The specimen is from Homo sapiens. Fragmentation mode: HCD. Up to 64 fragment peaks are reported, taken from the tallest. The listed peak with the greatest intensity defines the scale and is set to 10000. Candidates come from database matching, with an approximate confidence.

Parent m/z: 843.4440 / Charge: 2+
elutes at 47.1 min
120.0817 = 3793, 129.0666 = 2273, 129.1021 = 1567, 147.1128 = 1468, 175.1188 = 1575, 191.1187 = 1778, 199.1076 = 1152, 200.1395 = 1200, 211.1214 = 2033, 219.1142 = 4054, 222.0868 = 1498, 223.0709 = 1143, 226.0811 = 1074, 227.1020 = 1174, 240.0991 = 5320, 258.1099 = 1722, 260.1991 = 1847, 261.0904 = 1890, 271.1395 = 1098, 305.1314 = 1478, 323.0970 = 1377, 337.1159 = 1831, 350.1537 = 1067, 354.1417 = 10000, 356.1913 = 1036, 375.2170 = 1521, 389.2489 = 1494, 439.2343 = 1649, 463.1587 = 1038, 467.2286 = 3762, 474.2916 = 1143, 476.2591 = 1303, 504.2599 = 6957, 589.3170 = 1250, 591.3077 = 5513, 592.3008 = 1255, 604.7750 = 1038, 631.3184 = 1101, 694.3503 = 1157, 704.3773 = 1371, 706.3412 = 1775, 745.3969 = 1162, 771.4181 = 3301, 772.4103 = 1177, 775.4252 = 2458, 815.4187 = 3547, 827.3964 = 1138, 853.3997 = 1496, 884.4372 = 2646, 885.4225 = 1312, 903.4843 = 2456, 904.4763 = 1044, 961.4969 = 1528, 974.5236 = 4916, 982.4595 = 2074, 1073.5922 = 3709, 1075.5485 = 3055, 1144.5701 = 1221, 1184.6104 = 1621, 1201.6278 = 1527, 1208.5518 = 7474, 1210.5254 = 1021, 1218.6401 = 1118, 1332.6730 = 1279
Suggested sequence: EQNLQVAAQISEDLK
P(correct): 0.99
Modified residues: none | Elemental formula: C71H120N20O27 | Calculated mass: 1684.8632 Da | Error: +6.1 ppm | Bonds covered: 11 of 14 | Protein: Exocyst complex component 3 (EXOC3, O60645) | Location: 433-447
Interpreted peaks:
  147.1128 y1
  260.1991 y2
  375.2170 y3
  504.2599 y4
  591.3077 y5
  704.3773 y6
  903.4843 y8
  974.5236 y9
  1073.5922 y10
  1201.6278 y11
  258.1099 b2
  129.1021 y1-H2O
  815.4187 y7-NH3
  1184.6104 y11-NH3
  240.0991 b2-H2O
  354.1417 b3-H2O
  467.2286 b4-H2O
  694.3503 b6-H2O
  271.1395 AAQ internal